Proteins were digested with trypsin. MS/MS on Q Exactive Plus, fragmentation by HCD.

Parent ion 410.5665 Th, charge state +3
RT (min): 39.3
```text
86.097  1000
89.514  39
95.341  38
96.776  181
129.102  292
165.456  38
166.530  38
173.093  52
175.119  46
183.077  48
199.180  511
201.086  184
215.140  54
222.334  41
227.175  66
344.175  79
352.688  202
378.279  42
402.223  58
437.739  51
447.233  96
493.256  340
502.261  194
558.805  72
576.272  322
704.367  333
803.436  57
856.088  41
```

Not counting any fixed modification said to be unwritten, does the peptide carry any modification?
No, nothing to report.

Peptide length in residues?
A total of 11 residues.

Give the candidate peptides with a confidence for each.
IIEAVKENASR 99%

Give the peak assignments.
86.097 = L/I immonium, 173.093 = internal-EA-28, 175.119 = y1, 183.077 = internal-EA-18, 199.180 = a2, 201.086 = internal-EA, 227.175 = b2, 344.175 = y6-17^2, 352.688 = y6^2, 402.223 = y7^2, 437.739 = y8^2, 447.233 = y4, 493.256 = y9-18^2, 502.261 = y9^2, 558.805 = y10^2, 576.272 = y5, 704.367 = y6, 803.436 = y7

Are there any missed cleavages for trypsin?
missed=1; after K6.

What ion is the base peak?
m/z 86.097 represents L/I immonium, namely the immonium ion of leucine or isoleucine.

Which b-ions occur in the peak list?
b2.